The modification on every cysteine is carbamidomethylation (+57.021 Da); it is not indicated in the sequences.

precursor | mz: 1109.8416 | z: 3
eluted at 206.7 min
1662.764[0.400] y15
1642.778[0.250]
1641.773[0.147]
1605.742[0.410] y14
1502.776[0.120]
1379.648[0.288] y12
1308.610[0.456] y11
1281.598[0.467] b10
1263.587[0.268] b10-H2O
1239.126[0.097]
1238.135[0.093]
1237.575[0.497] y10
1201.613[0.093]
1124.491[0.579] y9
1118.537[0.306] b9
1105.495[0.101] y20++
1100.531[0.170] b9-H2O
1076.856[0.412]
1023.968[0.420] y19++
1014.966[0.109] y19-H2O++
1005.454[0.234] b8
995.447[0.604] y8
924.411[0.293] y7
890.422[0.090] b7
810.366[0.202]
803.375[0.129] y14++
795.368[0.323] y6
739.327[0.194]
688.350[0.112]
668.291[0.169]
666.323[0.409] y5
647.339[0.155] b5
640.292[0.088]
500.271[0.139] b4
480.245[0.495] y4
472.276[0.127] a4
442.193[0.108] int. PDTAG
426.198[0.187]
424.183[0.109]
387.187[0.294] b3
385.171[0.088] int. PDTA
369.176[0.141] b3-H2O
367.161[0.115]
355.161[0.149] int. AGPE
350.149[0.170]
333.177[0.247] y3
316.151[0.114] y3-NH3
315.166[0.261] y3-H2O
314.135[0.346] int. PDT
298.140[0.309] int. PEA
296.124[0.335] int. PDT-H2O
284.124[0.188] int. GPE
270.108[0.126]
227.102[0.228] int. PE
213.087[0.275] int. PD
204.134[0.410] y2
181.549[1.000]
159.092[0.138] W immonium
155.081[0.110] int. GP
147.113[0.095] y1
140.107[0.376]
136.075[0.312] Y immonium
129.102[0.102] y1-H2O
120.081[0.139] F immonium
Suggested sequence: K(prop)SDLFQDDLYPDTAGPEAALEAEEWFEGK (75%); (prop)-KSDLFQDDLYPDTAGPEAALEAEEWFEGK (15%)
These differ only in where the modification sits.
Organism: Homo sapiens

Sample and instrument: Species in the dataset: Escherichia coli and Homo sapiens. Enzyme: trypsin. Instrument = Orbitrap Eclipse; fragmentation = HCD.